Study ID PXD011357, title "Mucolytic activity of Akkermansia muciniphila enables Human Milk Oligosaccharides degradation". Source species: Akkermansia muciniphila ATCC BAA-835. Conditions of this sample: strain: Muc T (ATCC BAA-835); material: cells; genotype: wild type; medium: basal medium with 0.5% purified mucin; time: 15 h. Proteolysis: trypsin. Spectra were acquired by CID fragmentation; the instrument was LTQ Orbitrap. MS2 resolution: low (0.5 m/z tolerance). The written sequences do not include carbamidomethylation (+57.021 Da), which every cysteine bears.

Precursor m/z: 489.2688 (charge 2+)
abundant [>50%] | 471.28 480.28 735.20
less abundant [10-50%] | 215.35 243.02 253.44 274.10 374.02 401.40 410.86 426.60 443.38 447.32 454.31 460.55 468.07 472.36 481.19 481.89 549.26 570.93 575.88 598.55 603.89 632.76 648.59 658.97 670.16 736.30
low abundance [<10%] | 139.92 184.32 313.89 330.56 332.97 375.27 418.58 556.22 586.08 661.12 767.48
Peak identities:
  735.20 y7+
  480.28 prec-H2O++
  243.02 b2+
  549.26 y5+
  736.30 y7+ 13C
Likeliest peptide: LESVFTPGK, 90%
Modifications: none
Explained intensity: 33%
Cleavages seen: 2 of 8
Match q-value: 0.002
From protein: Phosphoribosylformylglycinamidine synthase subunit PurL (purL, B2UP02)
Protein positions: 426-434
Measured neutral mass: 976.523 Da
Residues the ladder does not order: L1-E2, S3-V4, F5-K9